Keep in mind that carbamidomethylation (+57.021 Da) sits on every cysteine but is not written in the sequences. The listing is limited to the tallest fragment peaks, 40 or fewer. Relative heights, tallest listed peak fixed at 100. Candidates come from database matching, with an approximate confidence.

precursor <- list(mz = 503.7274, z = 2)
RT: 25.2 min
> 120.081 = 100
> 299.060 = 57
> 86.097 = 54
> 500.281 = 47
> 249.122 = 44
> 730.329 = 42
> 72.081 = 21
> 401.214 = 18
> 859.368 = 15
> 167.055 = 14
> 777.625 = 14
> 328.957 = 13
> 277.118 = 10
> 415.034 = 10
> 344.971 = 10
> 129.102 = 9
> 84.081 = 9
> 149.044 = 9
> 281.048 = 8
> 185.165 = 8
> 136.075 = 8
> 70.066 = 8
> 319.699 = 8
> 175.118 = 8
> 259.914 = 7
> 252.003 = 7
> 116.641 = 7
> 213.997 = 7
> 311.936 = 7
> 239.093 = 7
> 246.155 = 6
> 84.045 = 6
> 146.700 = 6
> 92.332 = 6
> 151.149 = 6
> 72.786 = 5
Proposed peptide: FEDDVPER
Conf.: near certain, 99%
Chemical formula: C43H63N11O17 | Calculated monoisotopic mass: 1005.4403 Da | Precursor mass error: -0.1 ppm | Bonds covered: 5 of 7 | Taxon: Paramecium tetraurelia | Order not fixed by the main ion series: P6-E7
Peak annotations:
ion	m/z
Imm-P	70.066
Imm-V	72.081
Imm-E-H2O	84.045
Imm-F	120.081
y1	175.118
a2	249.122
b2	277.118
y3	401.214
y4	500.281
y6	730.329
y7	859.368

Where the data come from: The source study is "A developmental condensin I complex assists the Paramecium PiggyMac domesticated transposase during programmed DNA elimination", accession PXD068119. Derived from Paramecium tetraurelia. Proteolysis was carried out with trypsin. Recorded on timsTOF Pro 2.